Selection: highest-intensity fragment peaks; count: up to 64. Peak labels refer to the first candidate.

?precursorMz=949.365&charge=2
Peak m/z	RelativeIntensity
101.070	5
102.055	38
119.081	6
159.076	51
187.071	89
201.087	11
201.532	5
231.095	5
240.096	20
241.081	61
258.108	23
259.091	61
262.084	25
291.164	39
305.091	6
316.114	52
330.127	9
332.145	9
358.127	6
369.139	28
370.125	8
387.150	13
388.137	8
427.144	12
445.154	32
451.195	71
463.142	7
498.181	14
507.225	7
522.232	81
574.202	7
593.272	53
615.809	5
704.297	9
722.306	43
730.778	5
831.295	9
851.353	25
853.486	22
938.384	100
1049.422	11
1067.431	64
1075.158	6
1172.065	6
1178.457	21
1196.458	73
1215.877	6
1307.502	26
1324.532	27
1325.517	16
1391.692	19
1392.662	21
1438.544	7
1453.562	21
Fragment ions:
101.07 immonium Q
102.06 immonium E
159.08 a2
187.07 b2
201.09 internal AE
231.10 internal EE-CO
240.10 internal EQ-H2O
241.08 internal EE-H2O
258.11 internal EQ
259.09 internal EE
291.16 y3
305.09 internal C(cam)GS
316.11 b3
330.13 internal AEE
369.14 internal EEQ-H2O
370.13 internal EEE-H2O
387.15 internal EEQ
388.14 internal EEE
427.14 b4-H2O
445.15 b4
451.20 y4
522.23 y5
574.20 b5
593.27 y6
704.30 y7-H2O
722.31 y7
831.30 b7
851.35 y8
938.38 y9
1049.42 y10-H2O
1067.43 y10
1178.46 y11-H2O
1196.46 y11
1307.50 y12-NH3
1324.53 y12
1453.56 y13
Candidate: DAEEEQEESEEAAC(cam)GSK 99%
Elemental formula: C72H112N20O38S
Monoisotopic mass: 1896.7167 Da
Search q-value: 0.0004
Measured neutral mass: 1896.715 Da
Cleavage: one end was not made by the enzyme

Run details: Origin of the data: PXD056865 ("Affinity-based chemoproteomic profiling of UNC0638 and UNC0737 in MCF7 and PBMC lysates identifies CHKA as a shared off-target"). organism=Homo sapiens. Sample details: strain: peripheral blood mononuclear cells; material: whole cell lysate; extract: affinity pull-down on immobilised UNC0965 (biotinylated UNC0638). The peptides result from digestion with trypsin. These spectra were measured on Q Exactive. Peaks come from MaxQuant's processed lists, in which most multiply charged fragments are given as 1+.